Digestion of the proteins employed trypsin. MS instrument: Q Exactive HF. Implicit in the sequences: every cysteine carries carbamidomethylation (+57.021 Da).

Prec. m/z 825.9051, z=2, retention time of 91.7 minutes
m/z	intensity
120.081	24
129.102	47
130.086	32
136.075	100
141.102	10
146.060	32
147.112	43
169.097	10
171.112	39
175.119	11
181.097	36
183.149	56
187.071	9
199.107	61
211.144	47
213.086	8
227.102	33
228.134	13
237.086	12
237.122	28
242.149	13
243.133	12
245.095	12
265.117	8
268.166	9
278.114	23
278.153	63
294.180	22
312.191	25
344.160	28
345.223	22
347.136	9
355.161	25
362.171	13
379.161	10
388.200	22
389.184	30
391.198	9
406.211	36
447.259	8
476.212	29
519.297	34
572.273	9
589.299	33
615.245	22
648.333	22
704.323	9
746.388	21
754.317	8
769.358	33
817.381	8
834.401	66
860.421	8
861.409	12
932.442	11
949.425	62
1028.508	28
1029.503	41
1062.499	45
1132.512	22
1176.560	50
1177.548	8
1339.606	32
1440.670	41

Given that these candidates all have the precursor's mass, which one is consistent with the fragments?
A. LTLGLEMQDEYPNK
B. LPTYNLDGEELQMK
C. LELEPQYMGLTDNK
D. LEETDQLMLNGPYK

Answer: B
Counting the matched b and y ions gives 2 for A, 16 for B, 3 for C and 3 for D.

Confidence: 99%
Interpreted peaks: imm. Y (136.075); y7 (834.401); y2 (278.153); y8 (949.425); int(PT) (199.107); a2 (183.149); y10 (1176.560); b2 (211.144); y1-H2O (129.102); y9 (1062.499); y1 (147.112); y12 (1440.670); int(PT-CO) (171.112); y3 (406.211); int(PT-H2O) (181.097); y4 (519.297); y13++ (769.358); b5 (589.299); y11 (1339.606); y1-NH3 (130.086); y3-NH3 (389.184); int(PTYN) (476.212); int(PTY-H2O) (344.160); int(TY-CO) (237.122); b3 (312.191); int(YN) (278.114); b3-H2O (294.180); y3-H2O (388.200); y5 (648.333); b10 (1132.512); int(NL) (228.134); int(LQ) (242.149); int(PTY) (362.171); int(EL) (243.133); int(TYN) (379.161); b5-NH3 (572.273); int(GE) (187.071); int(YNL) (391.198); int(PTYNLD) (704.323); precursor-NH3++ (817.381); int(TY) (265.117)